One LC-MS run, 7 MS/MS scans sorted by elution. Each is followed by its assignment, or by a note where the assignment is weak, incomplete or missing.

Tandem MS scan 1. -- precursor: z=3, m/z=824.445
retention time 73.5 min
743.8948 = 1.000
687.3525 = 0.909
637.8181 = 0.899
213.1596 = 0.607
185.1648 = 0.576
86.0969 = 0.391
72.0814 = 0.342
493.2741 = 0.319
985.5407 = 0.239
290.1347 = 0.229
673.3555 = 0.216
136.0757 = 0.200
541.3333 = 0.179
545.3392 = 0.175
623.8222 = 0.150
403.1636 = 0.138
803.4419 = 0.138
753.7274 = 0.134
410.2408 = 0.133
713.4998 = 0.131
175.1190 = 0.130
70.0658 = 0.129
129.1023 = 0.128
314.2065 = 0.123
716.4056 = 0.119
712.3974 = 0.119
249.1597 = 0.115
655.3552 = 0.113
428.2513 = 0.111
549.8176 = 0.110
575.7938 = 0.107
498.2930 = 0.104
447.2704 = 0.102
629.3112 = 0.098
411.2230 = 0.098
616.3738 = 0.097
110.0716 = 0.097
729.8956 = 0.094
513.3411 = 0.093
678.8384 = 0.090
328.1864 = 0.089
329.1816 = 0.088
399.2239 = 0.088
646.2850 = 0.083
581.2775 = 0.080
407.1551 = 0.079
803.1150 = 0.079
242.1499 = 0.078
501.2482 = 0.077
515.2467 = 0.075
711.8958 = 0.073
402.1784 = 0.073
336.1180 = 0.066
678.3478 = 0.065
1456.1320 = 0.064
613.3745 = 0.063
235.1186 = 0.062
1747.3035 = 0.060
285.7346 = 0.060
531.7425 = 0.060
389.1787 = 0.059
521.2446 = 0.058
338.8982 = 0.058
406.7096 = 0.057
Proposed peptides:
1) VLTNLAHM(+15.99)GSPHVLPSGQAGLSLR (confidence 0.90)
Cleavages seen: 11 of 23 | From protein: Ribose-5-phosphate isomerase (CNAG_01395, J9VJV4)
Peaks accounted for: 70.07 (imm(P)), 72.08 (imm(V)), 86.10 (imm(L/I)), 110.07 (imm(H)), 175.12 (y1), 185.16 (a2), 213.16 (b2), 235.12 (internal-PH), 242.15 (internal-AGL), 314.21 (b3), 329.18 (internal-LTN), 410.24 (b4-H2O), 411.22 (b4-NH3), 428.25 (b4), 447.27 (internal-PHVL), 493.27 (y10²⁺), 513.34 (a5), 541.33 (b5), 545.34 (y5), 549.82 (y11²⁺), 616.37 (y6), 629.31 (b12-NH3²⁺), 637.82 (b12²⁺), 678.35 (b13-H2O²⁺), 678.84 (b13-NH3²⁺), 687.35 (b13²⁺), 716.41 (y14²⁺), 743.89 (b14²⁺), 753.73 (y22³⁺), 803.12 (precursor-CH4SO³⁺), 985.54 (y10)

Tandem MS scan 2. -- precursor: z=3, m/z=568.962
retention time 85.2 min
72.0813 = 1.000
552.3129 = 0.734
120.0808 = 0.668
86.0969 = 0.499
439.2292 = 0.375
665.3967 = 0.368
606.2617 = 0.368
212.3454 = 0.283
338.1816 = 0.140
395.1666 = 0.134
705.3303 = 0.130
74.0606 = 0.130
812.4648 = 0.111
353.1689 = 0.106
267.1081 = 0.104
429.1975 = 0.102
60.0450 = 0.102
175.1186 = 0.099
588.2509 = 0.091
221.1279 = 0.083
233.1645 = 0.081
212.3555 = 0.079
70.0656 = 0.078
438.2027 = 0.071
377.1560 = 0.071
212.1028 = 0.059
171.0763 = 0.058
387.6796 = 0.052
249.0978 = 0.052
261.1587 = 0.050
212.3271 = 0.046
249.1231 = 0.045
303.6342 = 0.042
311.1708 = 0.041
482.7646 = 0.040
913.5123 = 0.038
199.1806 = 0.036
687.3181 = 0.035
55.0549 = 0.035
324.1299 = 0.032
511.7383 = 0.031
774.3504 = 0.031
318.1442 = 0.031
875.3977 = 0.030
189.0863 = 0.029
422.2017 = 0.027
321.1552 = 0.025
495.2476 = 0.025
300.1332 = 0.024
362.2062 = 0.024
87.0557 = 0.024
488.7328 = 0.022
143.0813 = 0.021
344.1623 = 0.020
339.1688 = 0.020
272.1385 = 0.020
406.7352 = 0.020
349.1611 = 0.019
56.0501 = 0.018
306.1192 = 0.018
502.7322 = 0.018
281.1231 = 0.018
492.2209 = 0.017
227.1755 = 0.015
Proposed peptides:
1) EHGAPNVSTFLITYR (confidence 0.99)
Cleavages seen: 13 of 14 | From protein: Large subunit ribosomal protein L21e (CNAG_02330, J9VSC4)
Peaks accounted for: 60.05 (imm(S)), 70.07 (imm(P)), 72.08 (imm(V)), 74.06 (imm(T)), 86.10 (imm(L/I)), 87.06 (imm(N)), 120.08 (imm(F)), 171.08 (internal-ST-H2O), 175.12 (y1), 189.09 (internal-ST), 199.18 (internal-LI-CO), 212.10 (internal-PN), 221.13 (internal-TF-CO), 227.18 (internal-LI), 233.16 (internal-FL-CO), 249.10 (b2-H2O), 249.12 (internal-TF), 261.16 (internal-FL), 267.11 (b2), 303.63 (b6²⁺), 306.12 (b3-H2O), 311.17 (internal-PNV), 321.16 (y2-NH3), 324.13 (b3), 338.18 (y2), 344.16 (b7-H2O²⁺), 353.17 (b7²⁺), 362.21 (internal-TFL), 377.16 (b4-H2O), 387.68 (b8-H2O²⁺), 395.17 (b4), 406.74 (y6²⁺), 422.20 (y3-NH3), 438.20 (b9-H2O²⁺), 439.23 (y3), 492.22 (b5), 511.74 (b10-H2O²⁺), 552.31 (y4), 588.25 (b6-H2O), 606.26 (b6), 665.40 (y5), 687.32 (b7-H2O), 705.33 (b7), 774.35 (b8-H2O), 812.46 (y6), 875.40 (b9-H2O), 913.51 (y7)

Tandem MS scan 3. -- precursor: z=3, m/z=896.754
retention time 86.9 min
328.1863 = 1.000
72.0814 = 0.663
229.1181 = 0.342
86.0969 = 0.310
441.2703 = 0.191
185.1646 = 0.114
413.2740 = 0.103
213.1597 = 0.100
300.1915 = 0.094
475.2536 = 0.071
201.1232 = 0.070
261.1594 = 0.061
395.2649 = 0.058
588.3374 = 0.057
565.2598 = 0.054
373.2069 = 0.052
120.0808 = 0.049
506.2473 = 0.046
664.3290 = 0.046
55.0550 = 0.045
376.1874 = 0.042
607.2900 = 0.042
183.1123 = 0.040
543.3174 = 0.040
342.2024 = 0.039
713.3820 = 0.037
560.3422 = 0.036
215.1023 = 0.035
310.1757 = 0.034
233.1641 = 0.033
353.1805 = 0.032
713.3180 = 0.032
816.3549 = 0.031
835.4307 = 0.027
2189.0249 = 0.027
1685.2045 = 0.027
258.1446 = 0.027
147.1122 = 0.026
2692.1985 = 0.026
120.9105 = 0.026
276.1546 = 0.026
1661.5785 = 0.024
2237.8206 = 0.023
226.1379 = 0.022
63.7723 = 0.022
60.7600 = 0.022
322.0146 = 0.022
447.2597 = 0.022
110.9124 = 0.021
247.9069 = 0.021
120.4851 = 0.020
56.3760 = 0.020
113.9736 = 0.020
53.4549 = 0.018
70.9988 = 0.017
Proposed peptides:
1) LDVLFNNAGIM(+15.99)HPDDDNAITTEEK (confidence 0.90)
Cleavages seen: 9 of 23 | From protein: Short-chain dehydrogenase (CNAG_06764, J9VI22)
Peaks accounted for: 72.08 (imm(V)), 86.10 (imm(L/I)), 120.08 (imm(F)), 147.11 (y1), 185.16 (internal-VL-CO), 201.12 (a2), 213.16 (internal-VL), 215.10 (internal-DV), 229.12 (b2), 233.16 (internal-LF-CO), 258.14 (y2-H2O), 261.16 (internal-LF), 276.15 (y2), 300.19 (a3), 310.18 (b3-H2O), 328.19 (b3), 413.27 (a4), 441.27 (b4), 475.25 (internal-DVLF), 506.25 (y4), 560.34 (a5), 588.34 (b5), 607.29 (y5), 816.35 (y14²⁺)

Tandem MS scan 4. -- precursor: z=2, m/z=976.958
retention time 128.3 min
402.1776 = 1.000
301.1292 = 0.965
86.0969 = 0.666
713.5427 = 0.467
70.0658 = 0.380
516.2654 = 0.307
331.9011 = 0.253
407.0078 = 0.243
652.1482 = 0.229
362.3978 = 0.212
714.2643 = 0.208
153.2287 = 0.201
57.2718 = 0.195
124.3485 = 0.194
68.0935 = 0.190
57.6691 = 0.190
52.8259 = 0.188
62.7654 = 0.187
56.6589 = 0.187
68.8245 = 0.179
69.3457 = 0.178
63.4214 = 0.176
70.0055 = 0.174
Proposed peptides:
1) YHTPEETVVDMFESLR (confidence 0.60)
2) another sequence or form (confidence 0.40)
Peaks accounted for: 70.07 (imm(P)), 86.10 (imm(L/I)), 301.13 (b2), 402.18 (b3)

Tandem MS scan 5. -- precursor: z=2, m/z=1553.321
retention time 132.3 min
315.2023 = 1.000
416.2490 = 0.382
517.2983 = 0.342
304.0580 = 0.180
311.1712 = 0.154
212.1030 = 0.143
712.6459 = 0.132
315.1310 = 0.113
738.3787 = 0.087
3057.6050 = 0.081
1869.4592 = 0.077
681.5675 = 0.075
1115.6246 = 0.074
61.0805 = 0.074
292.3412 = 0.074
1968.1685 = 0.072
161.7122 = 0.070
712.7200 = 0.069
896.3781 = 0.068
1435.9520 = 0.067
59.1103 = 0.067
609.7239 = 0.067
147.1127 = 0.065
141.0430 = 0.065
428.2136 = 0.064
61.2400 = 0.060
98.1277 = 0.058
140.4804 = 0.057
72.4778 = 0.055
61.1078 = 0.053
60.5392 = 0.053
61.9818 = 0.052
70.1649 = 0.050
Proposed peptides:
1) LAENPNVSVLLVEAGVNNPSEITDITTPAK (confidence 0.60)
2) another sequence or form (confidence 0.40)
Peaks accounted for: 147.11 (y1), 212.10 (internal-NP), 311.17 (internal-PNV), 315.13 (internal-AEN), 315.20 (y3), 416.25 (y4), 428.21 (b4), 517.30 (y5), 738.38 (b7)

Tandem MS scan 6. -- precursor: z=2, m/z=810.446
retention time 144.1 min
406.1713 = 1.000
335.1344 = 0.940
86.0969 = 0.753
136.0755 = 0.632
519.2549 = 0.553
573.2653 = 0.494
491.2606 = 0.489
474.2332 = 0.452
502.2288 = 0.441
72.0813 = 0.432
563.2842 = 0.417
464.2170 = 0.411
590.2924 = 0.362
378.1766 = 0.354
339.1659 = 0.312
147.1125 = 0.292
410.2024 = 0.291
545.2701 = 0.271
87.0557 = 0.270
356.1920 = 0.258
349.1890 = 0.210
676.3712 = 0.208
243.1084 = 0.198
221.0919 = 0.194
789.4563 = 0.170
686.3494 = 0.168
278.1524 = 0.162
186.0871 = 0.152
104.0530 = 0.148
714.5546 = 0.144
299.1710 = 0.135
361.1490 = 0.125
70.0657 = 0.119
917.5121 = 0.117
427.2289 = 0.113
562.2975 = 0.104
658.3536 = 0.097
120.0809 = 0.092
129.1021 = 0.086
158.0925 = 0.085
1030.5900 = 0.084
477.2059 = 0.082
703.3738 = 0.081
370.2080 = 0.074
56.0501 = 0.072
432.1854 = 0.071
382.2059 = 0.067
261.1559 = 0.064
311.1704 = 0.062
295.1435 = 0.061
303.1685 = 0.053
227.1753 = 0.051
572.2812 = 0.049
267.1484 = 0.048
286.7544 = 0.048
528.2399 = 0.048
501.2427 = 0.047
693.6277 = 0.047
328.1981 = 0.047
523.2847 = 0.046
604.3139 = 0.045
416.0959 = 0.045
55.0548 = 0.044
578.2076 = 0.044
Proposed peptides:
1) YGNALAIQLIVDAMK (confidence 0.99)
Cleavages seen: 13 of 14 | From protein: Extracellular metalloproteinase (CNAG_04735, J9VXZ9)
Peaks accounted for: 72.08 (imm(V)), 86.10 (imm(L/I)), 87.06 (imm(N)), 104.05 (imm(M)), 129.10 (y1-H2O), 136.08 (imm(Y)), 147.11 (y1), 158.09 (internal-NA-CO), 186.09 (internal-NA), 221.09 (b2), 227.18 (internal-LI), 243.11 (internal-GNA), 278.15 (y2), 299.17 (internal-NAL), 335.13 (b3), 349.19 (y3), 356.19 (internal-GNAL), 370.21 (internal-NALA), 378.18 (a4), 406.17 (b4), 464.22 (y4), 491.26 (a5), 501.24 (b5-H2O), 502.23 (b5-NH3), 519.25 (b5), 545.27 (y5-H2O), 562.30 (a6), 563.28 (y5), 572.28 (b6-H2O), 573.27 (b6-NH3), 590.29 (b6), 658.35 (y6-H2O), 676.37 (y6), 686.35 (b7-NH3), 703.37 (b7), 789.46 (y7), 917.51 (y8), 1030.59 (y9)

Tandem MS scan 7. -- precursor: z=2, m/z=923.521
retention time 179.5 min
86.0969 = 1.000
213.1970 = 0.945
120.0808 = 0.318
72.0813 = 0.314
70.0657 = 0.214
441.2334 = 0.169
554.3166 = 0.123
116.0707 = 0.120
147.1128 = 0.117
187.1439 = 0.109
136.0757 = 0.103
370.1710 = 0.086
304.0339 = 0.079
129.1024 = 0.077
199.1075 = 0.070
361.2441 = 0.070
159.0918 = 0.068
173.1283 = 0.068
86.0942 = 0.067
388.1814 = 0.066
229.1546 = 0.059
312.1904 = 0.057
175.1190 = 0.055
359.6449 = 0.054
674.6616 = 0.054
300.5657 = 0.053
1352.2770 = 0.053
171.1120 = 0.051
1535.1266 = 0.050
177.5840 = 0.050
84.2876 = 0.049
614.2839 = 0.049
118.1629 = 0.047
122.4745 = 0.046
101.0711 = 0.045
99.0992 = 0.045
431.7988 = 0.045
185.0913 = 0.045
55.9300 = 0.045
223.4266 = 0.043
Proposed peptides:
1) TPIELDLDSILQFTIK (confidence 0.90)
Cleavages seen: 6 of 15 | From protein: Inositol-1-monophosphatase (CNAG_01823, T2BNH7)
Peaks accounted for: 70.07 (imm(P)), 86.10 (imm(L/I)), 101.07 (imm(Q)), 120.08 (imm(F)), 129.10 (y1-H2O), 147.11 (y1), 171.11 (a2), 199.11 (b2), 312.19 (b3), 361.24 (y3), 441.23 (b4), 554.32 (b5)

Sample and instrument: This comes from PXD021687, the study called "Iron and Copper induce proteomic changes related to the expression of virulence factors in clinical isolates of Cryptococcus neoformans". Derived from Cryptococcus neoformans VNI. Cells were broken by bead beating in lysis buffer and the cytoplasmic extract was cleaned on a concentrator gel. Proteins were reduced, alkylated and digested in-gel with trypsin. Label-free nanoLC-MS/MS was run on an EASY-nLC1000 with a Q Exactive HF. Sample conditions: strain: clinical isolate 2807 (VNI); material: cytoplasmic protein extract of yeast cells; medium: minimal medium. enzyme=trypsin. Mass spectrometer: Q Exactive HF.